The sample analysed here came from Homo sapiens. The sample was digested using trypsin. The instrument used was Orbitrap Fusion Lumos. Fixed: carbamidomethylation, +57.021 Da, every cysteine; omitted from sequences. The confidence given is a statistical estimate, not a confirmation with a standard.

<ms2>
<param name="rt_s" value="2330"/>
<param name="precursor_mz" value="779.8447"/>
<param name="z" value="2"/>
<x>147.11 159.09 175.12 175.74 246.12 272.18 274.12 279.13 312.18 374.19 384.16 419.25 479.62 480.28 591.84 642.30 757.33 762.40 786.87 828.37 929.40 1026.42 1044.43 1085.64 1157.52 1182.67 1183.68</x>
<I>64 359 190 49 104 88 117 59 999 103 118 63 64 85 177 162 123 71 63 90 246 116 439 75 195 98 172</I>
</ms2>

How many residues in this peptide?
Number of residues: 15.

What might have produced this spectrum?
GASWIDTADGSAN[+0.9840]HR
Reliability: near certain

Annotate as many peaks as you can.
{"y1 +R": 175.12, "y2 +H": 312.18, "y6": 642.30, "y7 +D": 757.33, "y8 +A": 828.37, "y9 +T": 929.40, "y10 +D": 1044.43, "y11 +I": 1157.52, "y10-H2O": 1026.42, "b4-H2O": 384.16, "internal SW-CO": 246.12, "internal SW": 274.12, "Imm-W": 159.09}

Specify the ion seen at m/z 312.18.
The peak at m/z 312.18 is y2: the last 2 residues (HR), charge 1+.

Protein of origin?
Inactive C-alpha-formylglycine-generating enzyme 2 (SUMF2, Q8NBJ7), residues 254 to 268.